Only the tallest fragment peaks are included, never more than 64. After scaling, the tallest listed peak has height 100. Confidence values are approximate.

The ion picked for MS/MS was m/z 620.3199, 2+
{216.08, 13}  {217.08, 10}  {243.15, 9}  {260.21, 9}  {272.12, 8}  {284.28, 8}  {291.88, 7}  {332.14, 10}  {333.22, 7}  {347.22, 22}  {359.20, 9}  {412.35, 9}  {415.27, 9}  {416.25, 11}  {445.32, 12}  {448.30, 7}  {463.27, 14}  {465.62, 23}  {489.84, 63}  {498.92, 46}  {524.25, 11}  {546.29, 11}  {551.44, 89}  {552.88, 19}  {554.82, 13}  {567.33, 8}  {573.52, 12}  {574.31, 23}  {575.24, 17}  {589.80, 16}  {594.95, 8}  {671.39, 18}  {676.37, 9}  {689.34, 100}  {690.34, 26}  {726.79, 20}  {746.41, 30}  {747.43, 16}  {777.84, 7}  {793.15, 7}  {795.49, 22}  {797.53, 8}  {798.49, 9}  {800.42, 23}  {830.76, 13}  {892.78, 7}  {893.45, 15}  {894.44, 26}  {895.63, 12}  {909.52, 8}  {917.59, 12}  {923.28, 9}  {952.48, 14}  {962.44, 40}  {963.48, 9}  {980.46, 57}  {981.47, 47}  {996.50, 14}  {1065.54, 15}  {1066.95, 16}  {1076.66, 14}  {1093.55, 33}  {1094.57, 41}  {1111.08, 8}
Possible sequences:
* (fo)-FRIEDGFSLK	85%
Mods: formylation on the N-terminus; Molecular formula: C57H86N14O17; Share of listed intensity explained: 46%; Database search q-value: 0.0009
Peak identities:
{216.08, 13} [none]  {217.08, 10} [none]  {243.15, 9} [y2-NH3]  {260.21, 9} [y2]  {272.12, 8} [none]  {284.28, 8} [none]  {291.88, 7} [none]  {332.14, 10} [b2]  {333.22, 7} [none]  {347.22, 22} [y3]  {359.20, 9} [none]  {412.35, 9} [none]  {415.27, 9} [none]  {416.25, 11} [none]  {445.32, 12} [b3]  {448.30, 7} [none]  {463.27, 14} [none]  {465.62, 23} [none]  {489.84, 63} [none]  {498.92, 46} [none]  {524.25, 11} [none]  {546.29, 11} [a4]  {551.44, 89} [y5]  {552.88, 19} [none]  {554.82, 13} [none]  {567.33, 8} [none]  {573.52, 12} [none]  {574.31, 23} [b4]  {575.24, 17} [none]  {589.80, 16} [none]  {594.95, 8} [none]  {671.39, 18} [b5-H2O]  {676.37, 9} [none]  {689.34, 100} [b5]  {690.34, 26} [b5 M+1]  {726.79, 20} [none]  {746.41, 30} [b6]  {747.43, 16} [b6 M+1]  {777.84, 7} [none]  {793.15, 7} [none]  {795.49, 22} [y7]  {797.53, 8} [none]  {798.49, 9} [none]  {800.42, 23} [none]  {830.76, 13} [none]  {892.78, 7} [none]  {893.45, 15} [b7]  {894.44, 26} [none]  {895.63, 12} [none]  {909.52, 8} [none]  {917.59, 12} [none]  {923.28, 9} [none]  {952.48, 14} [a8]  {962.44, 40} [b8-H2O]  {963.48, 9} [none]  {980.46, 57} [b8]  {981.47, 47} [none]  {996.50, 14} [none]  {1065.54, 15} [a9]  {1066.95, 16} [none]  {1076.66, 14} [none]  {1093.55, 33} [b9]  {1094.57, 41} [none]  {1111.08, 8} [none]

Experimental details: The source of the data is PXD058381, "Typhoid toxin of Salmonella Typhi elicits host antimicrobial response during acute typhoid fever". Sample: Homo sapiens. Conditions of this sample: material: blood plasma, immunodepleted of 14 abundant proteins. Digest: trypsin. Instrument: LTQ Orbitrap Elite, CID. The fragment scans are low resolution (about ±0.5 m/z).